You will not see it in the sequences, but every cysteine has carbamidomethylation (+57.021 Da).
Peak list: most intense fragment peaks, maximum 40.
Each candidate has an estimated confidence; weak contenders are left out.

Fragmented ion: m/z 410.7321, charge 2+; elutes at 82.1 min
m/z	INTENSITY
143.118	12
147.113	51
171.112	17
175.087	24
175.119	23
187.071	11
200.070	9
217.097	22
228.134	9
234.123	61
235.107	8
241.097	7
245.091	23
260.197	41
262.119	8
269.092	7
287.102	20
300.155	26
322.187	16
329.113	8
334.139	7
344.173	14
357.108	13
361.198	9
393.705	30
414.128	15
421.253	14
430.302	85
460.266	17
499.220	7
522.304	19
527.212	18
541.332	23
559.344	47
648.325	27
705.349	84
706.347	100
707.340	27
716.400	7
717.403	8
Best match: NFEGLIK, 90%
Precursor error: +0.7 ppm | Cleavages seen: 4 of 6 | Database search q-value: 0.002 | Protein match: Fused isobutyryl-CoA mutase (icmF, Q6MLZ8) | Residues: 498-504 | Taxon: Bdellovibrio bacteriovorus | Measured neutral mass: 819.450 Da | Order not fixed by the main ion series: N1-F2, G4-L5
Assignments: 430.302 = y4, 234.123 = a2, 147.113 = y1, 559.344 = y5, 260.197 = y2, 300.155 = EGL internal, 541.332 = y5-H2O, 245.091 = b2-NH3, 262.119 = b2, 334.139 = FEG internal
Looks chimeric with: LGGMVWR (2+), giving 171.112 = b2, 175.119 = y1, 228.134 = b3, 361.198 = y2, 460.266 = y3, 648.325 = y5, 705.349 = y6

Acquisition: Experimental condition: organism: Bdellovibrio bacteriovorus; material: cells; extract: whole cell extract; method: Q Exactive, HCD, 120 min gradient. Protease used: trypsin. Fragmentation method: HCD.